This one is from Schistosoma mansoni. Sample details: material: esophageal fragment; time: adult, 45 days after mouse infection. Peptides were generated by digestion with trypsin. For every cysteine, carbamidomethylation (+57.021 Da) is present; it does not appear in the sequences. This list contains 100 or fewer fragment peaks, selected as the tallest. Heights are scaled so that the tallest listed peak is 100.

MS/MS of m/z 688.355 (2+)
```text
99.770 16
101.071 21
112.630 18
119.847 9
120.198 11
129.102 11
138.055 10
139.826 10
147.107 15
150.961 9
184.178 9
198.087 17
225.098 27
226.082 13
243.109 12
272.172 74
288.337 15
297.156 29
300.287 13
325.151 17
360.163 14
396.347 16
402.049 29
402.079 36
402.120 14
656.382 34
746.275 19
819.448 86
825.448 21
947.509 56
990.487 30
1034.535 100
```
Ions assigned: 1034.535: y8 | 819.448: y6 | 272.172: y2 | 947.509: y7 | 656.382: y5 | 225.098: b2-H2O | 101.071: a1 | 325.151: b3-NH3 | 226.082: b2-NH3 | 243.109: b2
Possible identities:
#1 QNVSQYQQKPR, 99%
Modifications: none
Chemical formula: C58H94N20O19
Calculated monoisotopic mass: 1374.7004 Da
Intensity explained: 54%
Precursor neutral mass: 1374.695 Da
Order not shown by the fragments: Q1-N2, Q7-K9, P10-R11